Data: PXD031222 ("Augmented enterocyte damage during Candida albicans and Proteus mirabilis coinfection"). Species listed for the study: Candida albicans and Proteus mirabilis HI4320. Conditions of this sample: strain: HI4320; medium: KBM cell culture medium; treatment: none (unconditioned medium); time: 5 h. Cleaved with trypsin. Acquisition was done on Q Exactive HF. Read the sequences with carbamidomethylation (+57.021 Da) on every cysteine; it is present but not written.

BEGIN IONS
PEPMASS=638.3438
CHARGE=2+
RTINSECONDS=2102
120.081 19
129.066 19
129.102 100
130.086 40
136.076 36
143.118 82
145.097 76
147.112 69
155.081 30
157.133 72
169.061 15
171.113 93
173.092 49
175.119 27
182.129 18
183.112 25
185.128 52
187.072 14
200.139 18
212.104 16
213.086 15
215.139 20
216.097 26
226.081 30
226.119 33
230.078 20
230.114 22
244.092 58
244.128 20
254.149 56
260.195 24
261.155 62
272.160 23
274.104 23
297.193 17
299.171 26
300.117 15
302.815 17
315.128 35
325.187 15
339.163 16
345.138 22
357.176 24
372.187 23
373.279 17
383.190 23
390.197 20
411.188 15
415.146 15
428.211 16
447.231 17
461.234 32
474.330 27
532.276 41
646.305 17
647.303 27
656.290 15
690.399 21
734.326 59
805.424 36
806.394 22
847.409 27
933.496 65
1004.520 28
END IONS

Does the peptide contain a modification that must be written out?
No, nothing to report.

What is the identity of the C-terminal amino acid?
Lysine, K.

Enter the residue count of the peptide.
A total of 13 residues.

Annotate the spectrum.
y1 at 147.112, y2 at 260.195, y3 at 373.279, y4 at 474.330, y6 at 690.399, y7 at 805.424, y9 at 933.496, y10 at 1004.520, b2 at 171.113, b3 at 272.160, y1-18 at 129.102, y1-17 at 130.086, b3-18 at 254.149, b4-18 at 325.187, a2 at 143.118, int TAG-18 at 212.104, int ATA-18 at 226.119, int TAG at 230.114, int GAD at 244.092, int ATA at 244.128, int ADS at 274.104, int AGAD at 315.128

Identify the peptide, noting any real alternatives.
VATAGADSETLIK (confidence 99%)